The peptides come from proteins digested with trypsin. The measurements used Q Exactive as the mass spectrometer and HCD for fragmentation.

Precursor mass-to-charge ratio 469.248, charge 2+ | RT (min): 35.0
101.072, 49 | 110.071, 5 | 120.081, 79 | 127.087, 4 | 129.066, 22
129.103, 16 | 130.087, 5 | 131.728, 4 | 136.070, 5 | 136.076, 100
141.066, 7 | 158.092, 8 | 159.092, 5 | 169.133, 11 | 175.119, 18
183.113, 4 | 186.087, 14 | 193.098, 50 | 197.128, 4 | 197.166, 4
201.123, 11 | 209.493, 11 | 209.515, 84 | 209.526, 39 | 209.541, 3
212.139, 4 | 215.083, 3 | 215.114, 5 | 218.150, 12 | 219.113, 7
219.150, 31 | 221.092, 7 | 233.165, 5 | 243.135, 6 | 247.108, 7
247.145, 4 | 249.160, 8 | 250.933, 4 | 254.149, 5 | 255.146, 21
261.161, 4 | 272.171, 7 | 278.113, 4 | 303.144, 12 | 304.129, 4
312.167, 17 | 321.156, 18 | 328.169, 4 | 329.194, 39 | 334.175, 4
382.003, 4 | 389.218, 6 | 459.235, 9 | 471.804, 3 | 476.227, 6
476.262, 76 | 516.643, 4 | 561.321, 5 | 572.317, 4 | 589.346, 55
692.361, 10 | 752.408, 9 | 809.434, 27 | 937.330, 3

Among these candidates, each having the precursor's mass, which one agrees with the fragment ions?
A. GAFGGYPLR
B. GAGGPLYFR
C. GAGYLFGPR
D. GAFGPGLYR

Selected: C, GAGYLFGPR. Matched b and y ions stand at 3 for A, 5 for B, 9 for C and 3 for D.

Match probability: 0.99
Peak assignments: 175.12 is y1, 272.17 is y2, 329.19 is y3, 476.26 is y4, 589.35 is y5, 752.41 is y6, 809.43 is y7, 129.07 is b2, 186.09 is b3, 255.15 is y2-NH3, 312.17 is y3-NH3, 459.24 is y4-NH3, 572.32 is y5-NH3, 101.07 is a2, 158.09 is a3, 193.10 is int. GY-CO, 221.09 is int. GY, 233.17 is int. LF-CO, 261.16 is int. LF, 334.18 is int. GYL, 120.08 is imm(F), 136.08 is imm(Y)